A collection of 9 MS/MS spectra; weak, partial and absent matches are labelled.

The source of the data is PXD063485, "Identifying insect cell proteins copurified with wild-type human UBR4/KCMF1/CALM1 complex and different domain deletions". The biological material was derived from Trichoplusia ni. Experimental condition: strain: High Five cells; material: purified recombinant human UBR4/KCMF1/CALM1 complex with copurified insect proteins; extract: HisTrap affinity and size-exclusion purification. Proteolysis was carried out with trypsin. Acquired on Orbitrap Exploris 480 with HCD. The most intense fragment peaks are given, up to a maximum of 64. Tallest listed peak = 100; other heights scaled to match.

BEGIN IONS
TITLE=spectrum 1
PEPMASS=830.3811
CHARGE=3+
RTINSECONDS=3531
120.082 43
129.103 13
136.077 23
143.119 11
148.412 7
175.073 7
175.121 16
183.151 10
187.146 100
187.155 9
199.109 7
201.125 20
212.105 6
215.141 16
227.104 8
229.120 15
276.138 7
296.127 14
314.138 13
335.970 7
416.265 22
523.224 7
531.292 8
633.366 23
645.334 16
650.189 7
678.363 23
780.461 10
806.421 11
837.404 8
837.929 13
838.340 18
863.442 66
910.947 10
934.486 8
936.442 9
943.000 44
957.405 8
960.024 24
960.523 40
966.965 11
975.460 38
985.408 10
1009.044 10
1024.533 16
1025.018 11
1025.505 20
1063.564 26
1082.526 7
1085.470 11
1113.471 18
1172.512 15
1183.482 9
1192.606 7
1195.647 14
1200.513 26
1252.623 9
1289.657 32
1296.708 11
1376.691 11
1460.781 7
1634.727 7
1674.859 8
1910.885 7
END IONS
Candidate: DGGPNVEFFQSPESLGQFDQIR with a sodium ion in place of a proton (+21.982 Da); the site is not settled
Assignment confidence: 0.90
Explained peaks: y1+ (175.121), y3+ (416.265), y4+ (531.292), y5+ (678.363), y6+ (806.421), y7+ (863.442), y9+ (1063.564), y10+ (1192.606), y11+ (1289.657), y11++ (645.334), y12+ (1376.691), y16++ (975.460), b8+ (838.340), b9+ (985.408), b10+ (1113.471), b11+ (1200.513), b6-NH3+ (523.224), b11-NH3+ (1183.482), a10+ (1085.470), a11+ (1172.512), internal-GGP (212.105), internal-SPE-H2O (296.127), internal-SPE (314.138), imm(F) (120.082)

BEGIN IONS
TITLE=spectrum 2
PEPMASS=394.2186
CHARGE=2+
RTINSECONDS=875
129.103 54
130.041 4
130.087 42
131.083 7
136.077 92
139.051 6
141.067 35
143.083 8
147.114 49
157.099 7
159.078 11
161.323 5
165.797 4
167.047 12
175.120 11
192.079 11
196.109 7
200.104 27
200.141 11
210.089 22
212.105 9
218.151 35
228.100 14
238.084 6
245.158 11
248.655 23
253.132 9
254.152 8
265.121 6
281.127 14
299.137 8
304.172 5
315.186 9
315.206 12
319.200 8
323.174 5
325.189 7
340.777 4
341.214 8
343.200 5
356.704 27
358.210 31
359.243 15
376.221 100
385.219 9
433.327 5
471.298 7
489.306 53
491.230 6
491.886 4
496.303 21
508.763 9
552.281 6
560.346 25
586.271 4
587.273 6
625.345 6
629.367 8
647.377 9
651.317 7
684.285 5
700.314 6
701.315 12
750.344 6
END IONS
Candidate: GT(-h2o)SAIGTAK
Assignment confidence: 0.65
Could also be: GTS(-h2o)AIGTAK, 0.25
The site of the modification is ambiguous.
Explained peaks (first sequence): y1+ (147.114), y2+ (218.151), y3+ (319.200), y4+ (376.221), y5+ (489.306), y5++ (245.158), y6+ (560.346), y7+ (647.377), b2+ (141.067), b3+ (228.100), b4+ (299.137), y1-H2O+ (129.103), y1-NH3+ (130.087), y2-H2O+ (200.141), y4-H2O+ (358.210), y5-H2O+ (471.298), y7-H2O+ (629.367), y7-H2O++ (315.186), y8-H2O++ (356.704), b3-H2O+ (210.089), b4-H2O+ (281.127), b7-H2O+ (552.281), a3+ (200.104), precursor-H2O++ (385.219), internal-SA-CO (131.083), internal-SA (159.078), internal-AIGT (343.200)

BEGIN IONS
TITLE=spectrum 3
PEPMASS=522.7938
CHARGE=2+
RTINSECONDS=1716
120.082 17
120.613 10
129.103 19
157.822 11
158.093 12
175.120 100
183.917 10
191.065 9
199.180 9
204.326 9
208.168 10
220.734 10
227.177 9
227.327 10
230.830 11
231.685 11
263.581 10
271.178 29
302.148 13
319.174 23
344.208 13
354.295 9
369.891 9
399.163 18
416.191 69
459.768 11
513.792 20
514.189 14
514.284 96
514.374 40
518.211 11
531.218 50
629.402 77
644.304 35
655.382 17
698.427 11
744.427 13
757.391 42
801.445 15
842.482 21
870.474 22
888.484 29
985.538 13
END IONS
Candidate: RSGN(deam)DLIIR
Assignment confidence: 0.99
Explained peaks: y1+ (175.120), y4+ (514.374), y5+ (629.402), y6+ (744.427), y7+ (801.445), y8+ (888.484), b4+ (416.191), b5+ (531.218), b6+ (644.304), b7+ (757.391), b8+ (870.474), y1-NH3+ (158.093), y2-NH3+ (271.178), b4-NH3+ (399.163), b5-NH3+ (514.189), a8+ (842.482), precursor-H2O++ (513.792), precursor-NH3++ (514.284), internal-LI-CO (199.180), internal-LI (227.177)

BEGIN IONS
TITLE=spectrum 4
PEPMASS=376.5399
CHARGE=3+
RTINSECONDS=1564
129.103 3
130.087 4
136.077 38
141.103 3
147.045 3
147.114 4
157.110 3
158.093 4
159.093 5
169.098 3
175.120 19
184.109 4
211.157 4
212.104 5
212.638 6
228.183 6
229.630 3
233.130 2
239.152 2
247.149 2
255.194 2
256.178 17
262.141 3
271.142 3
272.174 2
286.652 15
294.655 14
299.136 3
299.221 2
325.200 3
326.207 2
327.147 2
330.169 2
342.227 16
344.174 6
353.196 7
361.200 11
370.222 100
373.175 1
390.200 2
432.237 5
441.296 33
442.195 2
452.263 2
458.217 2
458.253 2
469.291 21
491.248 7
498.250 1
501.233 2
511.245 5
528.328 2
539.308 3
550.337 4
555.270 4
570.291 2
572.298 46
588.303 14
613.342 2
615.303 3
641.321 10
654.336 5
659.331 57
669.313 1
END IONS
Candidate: RVNVSGT(-h2o)AWR
Assignment confidence: 0.90
Explained peaks: y1+ (175.120), y2+ (361.200), y3+ (432.237), y5+ (572.298), y5++ (286.652), y6+ (659.331), y6++ (330.169), b2+ (256.178), b3+ (370.222), b4+ (469.291), b6+ (613.342), y1-H2O+ (157.110), y1-NH3+ (158.093), y2-NH3+ (344.174), y4-NH3+ (498.250), y5-NH3+ (555.270), y6-H2O+ (641.321), b2-NH3+ (239.152), b3-NH3+ (353.196), b4-NH3+ (452.263), a2+ (228.183), a3+ (342.227), a4+ (441.296), internal-GT(-h2o)A (212.104), internal-SGT(-h2o)A (299.136), imm(W) (159.093)

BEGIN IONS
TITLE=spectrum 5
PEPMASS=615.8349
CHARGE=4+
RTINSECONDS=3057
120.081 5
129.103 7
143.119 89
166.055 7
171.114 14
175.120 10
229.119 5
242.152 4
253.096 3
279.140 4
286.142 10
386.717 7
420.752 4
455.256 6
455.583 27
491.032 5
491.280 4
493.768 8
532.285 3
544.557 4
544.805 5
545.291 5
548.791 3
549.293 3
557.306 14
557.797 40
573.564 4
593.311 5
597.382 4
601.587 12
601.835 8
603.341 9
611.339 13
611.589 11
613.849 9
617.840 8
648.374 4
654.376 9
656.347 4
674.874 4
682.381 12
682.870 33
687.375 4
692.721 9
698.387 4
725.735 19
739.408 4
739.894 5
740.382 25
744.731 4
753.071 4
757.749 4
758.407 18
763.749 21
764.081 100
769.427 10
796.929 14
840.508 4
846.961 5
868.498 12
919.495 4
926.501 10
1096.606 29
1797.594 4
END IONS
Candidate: GLDVDRLVIDHIQVN(deam)RAPC(cam)LR
Assignment confidence: 0.95
Explained peaks: y1+ (175.120), y4+ (545.291), y6++ (386.717), y8++ (493.768), y9++ (557.797), y11++ (682.870), y11+++ (455.583), y12++ (740.382), y13++ (796.929), y16+++ (654.376), y17+++ (692.721), y18+++ (725.735), y18++++ (544.557), y19+++ (764.081), y20++++ (601.587), b2+ (171.114), b3+ (286.142), b6+ (656.347), b7+ (769.427), b8+ (868.498), b10+ (1096.606), a2+ (143.119), precursor-H2O++++ (611.339), internal-LD (229.119), internal-IQ (242.152), internal-DH (253.096), y18++++ 13C (544.805), y20++++ 13C (601.835), precursor-H2O++++ 13C (611.589)

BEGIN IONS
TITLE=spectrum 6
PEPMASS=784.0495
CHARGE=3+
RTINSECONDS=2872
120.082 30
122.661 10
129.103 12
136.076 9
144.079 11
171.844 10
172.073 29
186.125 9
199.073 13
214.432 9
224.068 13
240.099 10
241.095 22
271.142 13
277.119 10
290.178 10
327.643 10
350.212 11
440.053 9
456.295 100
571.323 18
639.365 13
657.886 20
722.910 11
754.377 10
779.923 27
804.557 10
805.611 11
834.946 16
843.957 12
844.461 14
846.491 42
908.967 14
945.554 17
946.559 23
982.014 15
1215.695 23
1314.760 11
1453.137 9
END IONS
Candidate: NGSEFEQN(deam)EVGNVVFKDPIAR
Assignment confidence: 0.90
Explained peaks: y4+ (456.295), y5+ (571.323), y6++ (350.212), y7+ (846.491), y8+ (945.554), y11+ (1215.695), y12+ (1314.760), y12++ (657.886), y14++ (779.923), y15++ (843.957), y17++ (982.014), b2+ (172.073), y15-H2O++ (834.946), b3-H2O+ (241.095), a2+ (144.079), internal-VGN (271.142), internal-EF (277.119), imm(F) (120.082), y15++ 13C (844.461)

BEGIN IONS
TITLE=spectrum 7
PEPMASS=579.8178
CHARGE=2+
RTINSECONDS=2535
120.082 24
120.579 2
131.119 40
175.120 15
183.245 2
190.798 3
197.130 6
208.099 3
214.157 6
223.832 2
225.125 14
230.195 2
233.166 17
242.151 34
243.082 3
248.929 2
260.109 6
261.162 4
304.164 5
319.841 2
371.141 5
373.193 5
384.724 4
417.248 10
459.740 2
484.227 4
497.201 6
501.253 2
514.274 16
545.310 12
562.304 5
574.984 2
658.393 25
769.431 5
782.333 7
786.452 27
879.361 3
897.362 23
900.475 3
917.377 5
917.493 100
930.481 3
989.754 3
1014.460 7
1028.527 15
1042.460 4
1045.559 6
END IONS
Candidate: LQMQLQLER
Assignment confidence: 0.99
Explained peaks: y1+ (175.120), y2+ (304.164), y3+ (417.248), y4+ (545.310), y5+ (658.393), y6+ (786.452), y7+ (917.493), y8+ (1045.559), b2+ (242.151), b3+ (373.193), b4+ (501.253), y6-NH3+ (769.431), y6-H2O++ (384.724), y7-NH3+ (900.475), y8-NH3+ (1028.527), y8-H2O++ (514.274), b2-NH3+ (225.125), b4-NH3+ (484.227), a2+ (214.157), internal-QM (260.109)

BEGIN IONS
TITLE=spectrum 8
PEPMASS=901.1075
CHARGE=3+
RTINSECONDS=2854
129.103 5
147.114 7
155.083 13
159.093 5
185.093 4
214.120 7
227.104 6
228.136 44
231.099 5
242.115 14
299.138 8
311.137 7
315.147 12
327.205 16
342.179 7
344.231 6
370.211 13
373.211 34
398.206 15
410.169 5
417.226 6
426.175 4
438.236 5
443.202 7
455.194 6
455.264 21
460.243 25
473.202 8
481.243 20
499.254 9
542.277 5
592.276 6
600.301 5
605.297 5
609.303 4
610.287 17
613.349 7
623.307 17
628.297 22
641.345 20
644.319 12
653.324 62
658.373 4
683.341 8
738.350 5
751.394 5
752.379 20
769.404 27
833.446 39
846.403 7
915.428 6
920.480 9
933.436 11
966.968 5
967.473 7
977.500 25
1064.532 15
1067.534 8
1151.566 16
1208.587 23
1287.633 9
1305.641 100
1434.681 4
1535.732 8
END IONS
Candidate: AAADAVQIFGGN(deam)GFNTDYPVEKLM(ox)R
Assignment confidence: 0.20
Could also be: AAADAVQIFGGNGFNTDYPVEKLM(ox)R isolated at M+1, 0.15; other, 0.65
Explained peaks (first sequence): y20++ (1151.566), b3+ (214.120), b6+ (499.254), b15+ (1434.681), b16+ (1535.732), b4-H2O+ (311.137), b6-H2O+ (481.243), b7-H2O+ (609.303), b7-NH3+ (610.287)

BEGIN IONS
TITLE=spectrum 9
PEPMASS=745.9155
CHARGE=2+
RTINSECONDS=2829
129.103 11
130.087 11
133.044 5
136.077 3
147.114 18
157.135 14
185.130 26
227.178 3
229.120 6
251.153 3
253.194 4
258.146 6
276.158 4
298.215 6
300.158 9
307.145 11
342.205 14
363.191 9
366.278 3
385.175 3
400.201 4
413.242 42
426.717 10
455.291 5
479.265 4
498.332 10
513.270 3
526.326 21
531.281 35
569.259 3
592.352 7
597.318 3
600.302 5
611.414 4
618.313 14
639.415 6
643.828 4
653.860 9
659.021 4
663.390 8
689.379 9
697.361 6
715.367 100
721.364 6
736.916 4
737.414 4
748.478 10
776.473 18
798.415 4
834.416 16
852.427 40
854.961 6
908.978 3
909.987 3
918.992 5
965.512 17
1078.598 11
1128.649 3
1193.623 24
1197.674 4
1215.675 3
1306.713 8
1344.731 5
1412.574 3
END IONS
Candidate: LAIDLLHPSPASEK
Assignment confidence: 0.99
Explained peaks: y1+ (147.114), y2+ (276.158), y3+ (363.191), y5+ (531.281), y6+ (618.313), y7+ (715.367), y8+ (852.427), y8++ (426.717), y9+ (965.512), y10+ (1078.598), y11+ (1193.623), y11++ (597.318), y12+ (1306.713), y12++ (653.860), y13++ (689.379), b2+ (185.130), b3+ (298.215), b4+ (413.242), b5+ (526.326), b6+ (639.415), b7+ (776.473), b11+ (1128.649), b12+ (1215.675), b13+ (1344.731), y1-H2O+ (129.103), y1-NH3+ (130.087), y2-H2O+ (258.146), y5-H2O+ (513.270), y6-H2O+ (600.302), y7-H2O+ (697.361), y8-H2O+ (834.416), b12-H2O+ (1197.674), a2+ (157.135), a5+ (498.332), a6+ (611.414), a7+ (748.478), precursor-H2O++ (736.916), internal-LL (227.178), internal-ID (229.120), internal-LH (251.153), internal-AID (300.158), internal-IDL (342.205), internal-PASE (385.175), internal-IDLL (455.291), internal-DLLH (479.265), internal-PSPASE (569.259), precursor-H2O++ 13C (737.414)